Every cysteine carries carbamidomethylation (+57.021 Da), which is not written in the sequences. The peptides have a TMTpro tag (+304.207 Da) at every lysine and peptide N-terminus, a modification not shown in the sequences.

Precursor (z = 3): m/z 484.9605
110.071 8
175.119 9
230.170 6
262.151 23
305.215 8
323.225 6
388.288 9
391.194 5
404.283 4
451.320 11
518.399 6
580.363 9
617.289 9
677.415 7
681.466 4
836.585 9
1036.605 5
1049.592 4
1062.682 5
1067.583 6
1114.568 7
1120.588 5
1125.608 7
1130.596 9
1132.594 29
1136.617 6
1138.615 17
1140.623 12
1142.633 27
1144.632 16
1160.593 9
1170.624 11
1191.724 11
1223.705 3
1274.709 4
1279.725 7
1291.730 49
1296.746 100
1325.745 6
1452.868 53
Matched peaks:
175.12 → y(1)
262.15 → y(2)
391.19 → y(3)
617.29 → y(5)
1049.59 → y(6)
404.28 → b(1)
836.59 → b(2)
1062.68 → b(4)
1191.72 → b(5)
1452.87 → precursor
305.22 → tag ion
Likeliest peptide: VKPEESR (confidence 0.90)
PTMs: only the fixed ones
Precursor error: +0.2 ppm
Share of listed intensity explained: 26%
Bonds covered: 5 of 6
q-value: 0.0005
Protein match: non-specific serine/threonine protein kinase (Tnik, A0A0G2K490)
Protein positions: 779-785
Taxon: Rattus norvegicus
Observed mass: 1451.860 Da
Order taken from the database: P3-E4

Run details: The sample originates from Rattus norvegicus. Proteins were digested with trypsin. Instrument used: Q Exactive HF.